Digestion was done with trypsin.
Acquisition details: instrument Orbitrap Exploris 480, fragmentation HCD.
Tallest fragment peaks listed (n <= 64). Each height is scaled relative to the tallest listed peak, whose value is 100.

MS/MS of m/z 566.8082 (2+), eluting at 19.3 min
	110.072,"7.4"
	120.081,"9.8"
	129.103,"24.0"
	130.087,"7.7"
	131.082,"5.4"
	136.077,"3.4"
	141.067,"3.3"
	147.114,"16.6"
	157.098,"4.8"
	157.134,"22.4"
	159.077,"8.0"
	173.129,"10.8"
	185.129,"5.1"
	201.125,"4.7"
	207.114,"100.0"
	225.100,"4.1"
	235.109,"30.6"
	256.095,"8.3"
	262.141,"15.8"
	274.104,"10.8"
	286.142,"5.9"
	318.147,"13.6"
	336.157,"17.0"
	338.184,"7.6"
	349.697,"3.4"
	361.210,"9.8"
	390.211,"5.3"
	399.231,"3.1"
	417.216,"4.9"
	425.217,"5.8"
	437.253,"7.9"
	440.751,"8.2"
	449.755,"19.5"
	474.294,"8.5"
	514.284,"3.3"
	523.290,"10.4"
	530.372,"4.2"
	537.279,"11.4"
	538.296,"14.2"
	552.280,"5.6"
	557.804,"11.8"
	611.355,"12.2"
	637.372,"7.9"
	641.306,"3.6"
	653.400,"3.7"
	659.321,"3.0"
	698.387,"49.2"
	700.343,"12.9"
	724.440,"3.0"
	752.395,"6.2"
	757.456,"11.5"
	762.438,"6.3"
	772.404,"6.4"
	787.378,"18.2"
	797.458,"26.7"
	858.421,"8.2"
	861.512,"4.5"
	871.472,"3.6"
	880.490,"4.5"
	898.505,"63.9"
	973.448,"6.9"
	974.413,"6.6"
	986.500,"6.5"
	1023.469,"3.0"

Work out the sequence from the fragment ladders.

The precursor ion at m/z 566.8082 carries charge 2+, so its neutral mass is 1131.602 Da.

y ions read from the C-terminal end; the starting point is water plus a proton (19.018):
y1 147.114: +128.096 = K
y2 262.141: +115.027 = D
y3 361.210: +99.069 = V
y4 474.294: +113.084 = L/I
y5 611.355: +137.061 = H
y6 698.387: +87.032 = S
y7 797.458: +99.071 = V
y8 898.505: +101.047 = T
MH+ exceeds the last y ion by 234.10, corresponding to tentatively A + Y, or F + S, or H + P, order unknown

For the b series, read from the N-terminus and start from a proton (1.007):
b2 235.109: +234.102 = tentatively A + Y, or F + S, or H + P, order unknown
b3 336.157: +101.048 = T
b? 659.321: +323.164 = an unread stretch
b? 772.404: +113.083 = L/I
b? 871.472: +99.068 = V
b? 986.500: +115.028 = D
How far from the last b ion to MH+ minus water? 128.10 = K

Result: <234.102>TVSHLVDK, incomplete where a mass is shown. L is written for L/I.

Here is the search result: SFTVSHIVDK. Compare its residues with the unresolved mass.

SF weighs 234.100, for the gap of 234.102.
The whole peptide comes to 1131.592 Da, against 1131.602 measured.

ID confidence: 0.99
Peak annotations: 110.072 = imm. H | 120.081 = imm. F | 129.103 = y1-H2O+ | 130.087 = y1-NH3+ | 147.114 = y1+ | 173.129 = int(TV-CO) | 201.125 = int(TV) | 207.114 = a2+ | 225.100 = int(SH) | 235.109 = b2+ | 262.141 = y2+ | 318.147 = b3-H2O+ | 336.157 = b3+ | 338.184 = int(SHI) | 349.697 = y6++ | 361.210 = y3+ | 399.231 = y7++ | 417.216 = b4-H2O+ | 425.217 = int(TVSH) | 437.253 = int(VSHI) | 440.751 = y8-H2O++ | 449.755 = y8++ | 474.294 = y4+ | 514.284 = y9-H2O++ | 523.290 = y9++ | 557.804 = parent-H2O++ | 611.355 = y5+ | 641.306 = b6-H2O+ | 659.321 = b6+ | 698.387 = y6+ | 772.404 = b7+ | 797.458 = y7+ | 871.472 = b8+ | 880.490 = y8-H2O+ | 898.505 = y8+ | 986.500 = b9+
Likely interfering peptide: ASDASYFTNR [z=2] - 159.077 = b2+ | 274.104 = b3+ | 390.211 = y3+ | 537.279 = y4+ | 700.343 = y5+ | 787.378 = y6+ | 858.421 = y7+ | 973.448 = y8+